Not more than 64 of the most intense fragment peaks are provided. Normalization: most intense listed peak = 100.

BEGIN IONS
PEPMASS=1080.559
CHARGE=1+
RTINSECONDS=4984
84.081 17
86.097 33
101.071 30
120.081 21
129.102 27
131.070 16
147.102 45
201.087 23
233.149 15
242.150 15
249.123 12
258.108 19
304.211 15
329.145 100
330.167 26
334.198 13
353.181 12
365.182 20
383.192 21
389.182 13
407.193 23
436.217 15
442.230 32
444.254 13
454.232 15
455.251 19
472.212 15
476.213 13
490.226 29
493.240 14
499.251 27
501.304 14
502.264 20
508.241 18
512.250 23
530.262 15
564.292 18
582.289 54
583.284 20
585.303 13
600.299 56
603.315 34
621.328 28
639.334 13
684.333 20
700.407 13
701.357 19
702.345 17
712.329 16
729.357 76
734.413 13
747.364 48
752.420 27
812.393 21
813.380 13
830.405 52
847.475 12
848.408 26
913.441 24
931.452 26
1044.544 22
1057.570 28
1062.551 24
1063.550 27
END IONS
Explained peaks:
y2 +TL 233.149
y3 +T 334.198
y6 +GTF 639.334
y7 +L 752.420
b2 +AE 201.087
b3 +Q 329.145
b4 +L 442.230
b5 +G 499.251
b6 +T 600.299
b7 +F 747.364
b8 +T 848.408
y6-H2O 621.328
y7-H2O 734.413
b6-H2O 582.289
b7-H2O 729.357
b8-H2O 830.405
b9-H2O 931.452
precursor-H2O 1062.551
QL internal 242.150
TF internal 249.123
EQ internal 258.108
GTFT internal 407.193
imm. L/I 86.097
imm. Q 101.071
imm. F 120.081
precursor-H2O iso1 1063.550
Assignment: AEQLGTFTTL (0.99)
Formula: C48H77N11O17
Share of listed intensity explained: 53%
Bonds covered: 7 of 9
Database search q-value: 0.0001
Organism: Homo sapiens
Measured neutral mass: 1079.552 Da

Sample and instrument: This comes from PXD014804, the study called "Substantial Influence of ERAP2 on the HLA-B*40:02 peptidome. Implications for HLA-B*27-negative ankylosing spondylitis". The sample comes from Homo sapiens. The sample: strain: HMy2.C1R transfected with HLA-B*40:02; material: B lymphoblastoid cells; extract: HLA class I-bound peptides (W6/32 immunoaffinity, acid elution). Enzyme field: none; sample not digested. How were the spectra acquired? On Q Exactive, using HCD.